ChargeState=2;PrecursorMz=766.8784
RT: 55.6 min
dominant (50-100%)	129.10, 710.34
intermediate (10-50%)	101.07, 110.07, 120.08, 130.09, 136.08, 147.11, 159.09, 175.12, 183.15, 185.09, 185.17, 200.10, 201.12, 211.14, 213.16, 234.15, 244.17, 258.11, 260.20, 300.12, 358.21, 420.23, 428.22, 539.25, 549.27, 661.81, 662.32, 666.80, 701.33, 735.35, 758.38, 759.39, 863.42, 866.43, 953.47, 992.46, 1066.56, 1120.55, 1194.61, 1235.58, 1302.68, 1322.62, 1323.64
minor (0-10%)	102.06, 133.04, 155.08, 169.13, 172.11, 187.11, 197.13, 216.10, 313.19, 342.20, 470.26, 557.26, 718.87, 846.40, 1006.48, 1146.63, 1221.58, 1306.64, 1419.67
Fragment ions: 147.11 y1 +K | 260.20 y2 +L | 420.23 y3 +C[Carbamidomethyl] | 549.27 y4 +E | 735.35 y5 +W | 863.42 y6 +Q | 992.46 y7 +E | 1120.55 y8 +K | 1235.58 y9 +D | 1322.62 y10 +S | 661.81 y10(2+) | 1419.67 y11 +P | 710.34 y11(2+) | 211.14 b2 +IP | 129.10 y1-H2O | 130.09 y1-NH3 | 701.33 y11-H2O(2+) | 183.15 a2 | 300.12 internal PSD | 428.22 internal PSDK | 557.26 internal PSDKE | 101.07 immonium Q | 102.06 immonium E | 133.04 immonium C(cam) | 159.09 immonium W
Putative IDs:
  IPSDKEQWEC[Carbamidomethyl]LK: 0.99
Molecular formula: C67H105N17O22S
Calculated monoisotopic mass: 1531.7341 Da
Error: +5.3 ppm
Intensity explained: 50%
Backbone bonds with an ion: 11 of 11
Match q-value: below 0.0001
Protein match: C-4 methylsterol oxidase (ERG25, O59933)
Residues: 92-103
Protein's organism: Candida albicans
Order taken from the database: none
Probably mixed in: QALSQDQLEYNPK (2+, m/z 767.38): 200.10 b2 | 244.17 y2 | 313.19 b3 | 358.21 y3 | 1006.48 y8 | 1221.58 y10

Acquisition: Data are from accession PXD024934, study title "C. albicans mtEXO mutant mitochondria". Taxon: Candida albicans. The sample: material: isolated mitochondria; extract: FASP trypsin digest. Digested with trypsin. Spectra were recorded on LTQ Orbitrap Elite using HCD fragmentation.